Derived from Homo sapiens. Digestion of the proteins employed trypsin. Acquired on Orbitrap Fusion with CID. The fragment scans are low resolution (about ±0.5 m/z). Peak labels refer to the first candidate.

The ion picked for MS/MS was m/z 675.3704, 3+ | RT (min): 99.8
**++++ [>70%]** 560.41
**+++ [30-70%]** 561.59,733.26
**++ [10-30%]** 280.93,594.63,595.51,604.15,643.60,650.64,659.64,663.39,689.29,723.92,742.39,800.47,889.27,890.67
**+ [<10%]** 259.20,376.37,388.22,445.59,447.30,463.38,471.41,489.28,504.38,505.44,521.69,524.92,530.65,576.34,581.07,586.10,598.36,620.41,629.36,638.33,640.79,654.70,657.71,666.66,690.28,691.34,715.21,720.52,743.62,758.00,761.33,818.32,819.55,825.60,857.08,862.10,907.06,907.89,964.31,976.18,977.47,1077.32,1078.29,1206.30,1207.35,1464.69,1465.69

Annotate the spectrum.
- y1 +K[TMT6plex], 376.37
- y2 +S, 463.38
- y3 +P, 560.41
- y3^2, 280.93
- y4 +E, 689.29
- y5 +E, 818.32
- y7^2 +TE, 524.92
- b2 +[TMT6plex]-LQ, 471.41
- b4 +GT, 629.36
- b5 +L, 742.39
- b6 +F, 889.27
- b9^2 +STE, 604.15
- b11 +EE, 1464.69
- b11^2, 733.26
- y5-H2O, 800.47
- b9-H2O^2, 594.63
- b11-H2O^2, 723.92
- b8-H2O^2 or b8-NH3^2, 530.65
- y3+i, 561.59
- y4+i, 690.28
- b11+i, 1465.69

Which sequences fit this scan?
[TMT6plex]-LQGTLFSTEEEPSK[TMT6plex]
Confidence in the match: 0.99

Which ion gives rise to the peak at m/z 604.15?
The m/z 604.15 peak is b9^2, meaning the first 9 residues (LQGTLFSTE), charge 2+.

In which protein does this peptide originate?
Carbonic anhydrase 14 (CA14, Q9ULX7), residues 244 to 257.